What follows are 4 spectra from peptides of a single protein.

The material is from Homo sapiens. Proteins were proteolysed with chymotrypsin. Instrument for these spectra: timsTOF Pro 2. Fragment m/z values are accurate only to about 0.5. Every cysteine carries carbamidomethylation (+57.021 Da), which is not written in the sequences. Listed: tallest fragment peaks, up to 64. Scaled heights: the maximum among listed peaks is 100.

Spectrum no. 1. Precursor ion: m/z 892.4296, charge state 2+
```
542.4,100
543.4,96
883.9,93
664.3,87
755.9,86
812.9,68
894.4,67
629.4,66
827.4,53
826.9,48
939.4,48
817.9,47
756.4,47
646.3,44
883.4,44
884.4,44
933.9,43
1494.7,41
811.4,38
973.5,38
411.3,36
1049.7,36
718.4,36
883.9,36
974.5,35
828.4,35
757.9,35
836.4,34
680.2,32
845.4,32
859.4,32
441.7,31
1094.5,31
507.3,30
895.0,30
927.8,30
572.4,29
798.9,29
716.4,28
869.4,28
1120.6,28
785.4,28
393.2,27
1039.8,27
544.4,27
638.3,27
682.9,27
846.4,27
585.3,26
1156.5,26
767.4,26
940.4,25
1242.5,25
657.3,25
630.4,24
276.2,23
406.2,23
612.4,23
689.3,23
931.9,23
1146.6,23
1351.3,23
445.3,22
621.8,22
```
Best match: ASDFKDFQESSPQKGL (confidence 99%)
Assigned peaks: y5 = 542.4 | b6 = 664.3 | y13^2 = 755.9 | y6 = 629.4 | b15^2 = 826.9 | b8 = 939.4 | b6-H2O = 646.3 | parent-H2O^2 = 883.4 | b7 = 811.4 | y9 = 973.5 | y8 = 845.4 | y7 = 716.4 | y10 = 1120.6 | a4 = 393.2 | b8 M+1 = 940.4 | b11 = 1242.5 | y6 M+1 = 630.4 | y6-NH3 = 612.4 | y4 = 445.3 | b11^2 = 621.8

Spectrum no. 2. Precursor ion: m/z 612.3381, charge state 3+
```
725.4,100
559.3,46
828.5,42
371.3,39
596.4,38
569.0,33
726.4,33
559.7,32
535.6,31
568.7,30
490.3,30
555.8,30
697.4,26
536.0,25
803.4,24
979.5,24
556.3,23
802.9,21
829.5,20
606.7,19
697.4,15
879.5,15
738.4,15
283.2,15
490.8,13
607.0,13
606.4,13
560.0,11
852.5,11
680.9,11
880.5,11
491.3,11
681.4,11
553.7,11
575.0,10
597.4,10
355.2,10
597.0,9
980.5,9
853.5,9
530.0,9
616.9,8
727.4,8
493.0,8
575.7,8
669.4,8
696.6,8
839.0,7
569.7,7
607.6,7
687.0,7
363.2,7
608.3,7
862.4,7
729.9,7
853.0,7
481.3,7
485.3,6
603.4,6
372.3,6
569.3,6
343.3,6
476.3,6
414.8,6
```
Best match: RTLPQEPGKPQKDEVL (confidence 99%)
Assigned peaks: b6 = 725.4 | y7 = 828.5 | b3 = 371.3 | b5 = 596.4 | b15^3 = 569.0 | b6 M+1 = 726.4 | b14^3 = 535.6 | y10^2 = 555.8 | a6 = 697.4 | b14^2 = 802.9 | y7 M+1 = 829.5 | parent-H2O^3 = 606.7 | b8 = 879.5 | b13^2 = 738.4 | b15^2 = 852.5 | b12^2 = 680.9 | b11^2 = 616.9 | b8-NH3 = 862.4 | y5 = 603.4 | b3 M+1 = 372.3 | a3 = 343.3 | y7^2 = 414.8

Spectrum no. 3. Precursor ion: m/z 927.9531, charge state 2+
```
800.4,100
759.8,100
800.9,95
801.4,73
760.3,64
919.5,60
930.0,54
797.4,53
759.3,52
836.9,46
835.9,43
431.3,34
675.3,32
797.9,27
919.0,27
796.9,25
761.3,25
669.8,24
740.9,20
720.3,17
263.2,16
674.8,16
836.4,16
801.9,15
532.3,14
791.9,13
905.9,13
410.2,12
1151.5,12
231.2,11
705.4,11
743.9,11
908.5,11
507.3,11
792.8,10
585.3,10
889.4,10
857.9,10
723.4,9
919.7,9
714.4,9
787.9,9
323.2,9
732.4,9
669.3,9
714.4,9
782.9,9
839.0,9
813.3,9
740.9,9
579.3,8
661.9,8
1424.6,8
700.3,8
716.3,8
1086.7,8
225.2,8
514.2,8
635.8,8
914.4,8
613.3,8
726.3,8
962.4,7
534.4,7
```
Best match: SPAPGPPTPAPESHTPAPF (confidence 99%)
Assigned peaks: y16^2 = 800.4 | y17^2 = 835.9 | y4 = 431.3 | y13^2 = 675.3 | parent-H2O^2 = 919.0 | y2 = 263.2 | y5 = 532.3 | b5 = 410.2 | b8 = 705.4 | b6 = 507.3 | y14^2 = 723.4 | y6 = 669.3 | b15 = 1424.6 | y5-H2O = 514.2

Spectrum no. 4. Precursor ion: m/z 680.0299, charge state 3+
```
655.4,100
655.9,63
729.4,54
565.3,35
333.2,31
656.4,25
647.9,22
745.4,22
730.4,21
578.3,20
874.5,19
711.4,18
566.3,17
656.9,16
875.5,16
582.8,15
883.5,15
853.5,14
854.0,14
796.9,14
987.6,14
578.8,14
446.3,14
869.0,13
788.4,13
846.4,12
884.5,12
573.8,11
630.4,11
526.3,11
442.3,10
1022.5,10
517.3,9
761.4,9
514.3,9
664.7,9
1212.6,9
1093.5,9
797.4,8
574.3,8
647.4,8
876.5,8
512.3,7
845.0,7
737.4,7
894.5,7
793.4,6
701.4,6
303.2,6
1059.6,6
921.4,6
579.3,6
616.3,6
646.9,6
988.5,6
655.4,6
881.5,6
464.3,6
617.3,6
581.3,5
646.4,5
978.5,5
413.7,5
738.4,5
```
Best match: SKSPESLPGPALEDIAIKW (confidence 99%)
Assigned peaks: y12^2 = 655.4 | b7 = 729.4 | y2 = 333.2 | y6 = 745.4 | b7 M+1 = 730.4 | y10^2 = 578.3 | y7 = 874.5 | b7-H2O = 711.4 | b12^2 = 582.8 | b9 = 883.5 | b17^2 = 853.5 | b16^2 = 796.9 | y8 = 987.6 | y3 = 446.3 | b12-H2O^2 = 573.8 | y5 = 630.4 | b11^2 = 526.3 | b9^2 = 442.3 | y4 = 517.3 | b15^2 = 761.4 | y11 = 1212.6 | b13^2 = 647.4 | b5-NH3 = 512.3 | a7 = 701.4 | b3 = 303.2 | b6 = 616.3 | y8 M+1 = 988.5 | y12-H2O^2 = 646.4 | b8^2 = 413.7

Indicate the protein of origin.
Microtubule-associated protein 1A (MAP1A, P78559).